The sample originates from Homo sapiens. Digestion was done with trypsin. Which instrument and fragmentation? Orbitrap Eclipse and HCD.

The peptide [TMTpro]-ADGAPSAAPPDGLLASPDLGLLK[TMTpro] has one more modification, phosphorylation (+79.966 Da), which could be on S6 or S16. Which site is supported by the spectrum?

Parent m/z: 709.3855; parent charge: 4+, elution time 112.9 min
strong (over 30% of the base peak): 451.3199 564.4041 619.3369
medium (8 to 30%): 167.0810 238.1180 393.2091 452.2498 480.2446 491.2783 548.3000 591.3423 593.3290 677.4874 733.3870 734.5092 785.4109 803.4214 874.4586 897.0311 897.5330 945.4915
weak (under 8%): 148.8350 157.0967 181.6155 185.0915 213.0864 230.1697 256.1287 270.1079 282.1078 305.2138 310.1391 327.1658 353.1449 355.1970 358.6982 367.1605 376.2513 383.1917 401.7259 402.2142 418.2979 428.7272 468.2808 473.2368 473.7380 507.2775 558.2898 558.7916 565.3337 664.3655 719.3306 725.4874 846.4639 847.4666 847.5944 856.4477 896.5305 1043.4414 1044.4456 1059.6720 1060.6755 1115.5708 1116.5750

Compatible with b6 at 803.4214, b7 at 874.4586 and b8 at 945.4915: S16. Not compatible: S6. [TMTpro]-ADGAPSAAPPDGLLAS[Phospho]PDLGLLK[TMTpro], with S16 as the site.

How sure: firm
Ion assignments:
619.34,b4
451.32,y1
564.40,y2
167.08,internal PS-H2O
945.49,b8
734.51,y4
548.30,b3
591.34,a4
874.46,b7
238.12,internal APS-H2O
785.41,b6-H2O
491.28,b2
480.24,internal PPDGL
593.33,internal PPDGLL
803.42,b6
677.49,y3
213.09,internal PD
367.16,internal PPDG
383.19,internal PDGL
376.25,b1
270.11,internal PDG
256.13,internal APS
185.09,internal PS
310.14,internal PPD
305.21,intact tag
856.45,b7-H2O
1060.68,y7+i
896.53,y15-H3PO4^2
847.59,y5
327.17,internal APSA
157.10,internal PS-CO
847.47,a7+i
1059.67,y7
846.46,a7